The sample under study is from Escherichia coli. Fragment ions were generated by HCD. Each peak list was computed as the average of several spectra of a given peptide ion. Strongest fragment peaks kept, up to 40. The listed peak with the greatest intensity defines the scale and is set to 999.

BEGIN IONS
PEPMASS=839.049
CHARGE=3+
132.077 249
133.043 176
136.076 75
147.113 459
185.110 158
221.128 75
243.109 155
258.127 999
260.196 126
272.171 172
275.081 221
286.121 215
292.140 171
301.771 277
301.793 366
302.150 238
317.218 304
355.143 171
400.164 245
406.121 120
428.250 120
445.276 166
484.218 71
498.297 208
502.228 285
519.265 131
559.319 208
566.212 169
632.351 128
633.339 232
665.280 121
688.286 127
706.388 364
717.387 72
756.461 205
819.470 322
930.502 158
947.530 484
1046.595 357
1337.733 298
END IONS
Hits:
1) EY(+79.97)CIKPM(+15.99)NCPGHVQIFNQGLK, near certain
Modifications: phosphorylation on Y2 and oxidation on M7 | Share of listed intensity explained: 42% | Order not fixed by the main ion series: E1-C9, P10-H12
Annotation: 947.530 (y8); 147.113 (y1); 706.388 (y6); 1046.595 (y9); 819.470 (y7); 317.218 (y3); 1337.733 (y12); 559.319 (y5); 292.140 (internal PGH); 445.276 (y4); 930.502 (y8-NH3); 519.265 (internal PGHVQ); 632.351 (internal PGHVQI); 260.196 (y2); 428.250 (y4-NH3); 136.076 (imm Y)